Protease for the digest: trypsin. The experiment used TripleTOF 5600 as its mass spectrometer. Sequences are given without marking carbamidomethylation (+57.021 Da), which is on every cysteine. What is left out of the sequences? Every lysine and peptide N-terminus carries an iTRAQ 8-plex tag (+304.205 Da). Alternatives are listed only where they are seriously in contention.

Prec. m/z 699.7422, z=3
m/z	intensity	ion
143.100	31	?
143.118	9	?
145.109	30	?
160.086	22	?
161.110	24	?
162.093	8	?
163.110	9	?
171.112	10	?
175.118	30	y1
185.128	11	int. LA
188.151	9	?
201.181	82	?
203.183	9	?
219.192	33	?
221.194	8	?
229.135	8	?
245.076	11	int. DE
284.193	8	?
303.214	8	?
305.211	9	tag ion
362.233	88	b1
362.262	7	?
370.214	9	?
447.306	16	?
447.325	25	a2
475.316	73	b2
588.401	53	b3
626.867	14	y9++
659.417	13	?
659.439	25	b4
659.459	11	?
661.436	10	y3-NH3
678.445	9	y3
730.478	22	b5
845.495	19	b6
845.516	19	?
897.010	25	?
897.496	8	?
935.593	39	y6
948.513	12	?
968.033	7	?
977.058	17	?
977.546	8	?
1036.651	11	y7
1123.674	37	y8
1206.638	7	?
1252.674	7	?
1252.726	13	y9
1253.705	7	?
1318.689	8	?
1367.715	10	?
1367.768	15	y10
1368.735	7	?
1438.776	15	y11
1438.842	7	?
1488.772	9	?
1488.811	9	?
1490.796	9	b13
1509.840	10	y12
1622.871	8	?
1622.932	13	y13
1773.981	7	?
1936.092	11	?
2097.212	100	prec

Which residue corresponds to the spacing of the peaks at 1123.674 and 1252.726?
Delta = 129.052; match: glutamate (E) (residue mass 129.043).

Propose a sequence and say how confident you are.
#1 GILAADESTGSIAKR: almost certain, 99%

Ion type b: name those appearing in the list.
b1, b2, b3, b4, b5, b6 and b13.

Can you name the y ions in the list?
y1, y3, y6, y7, y8, y9, y10, y11, y12 and y13.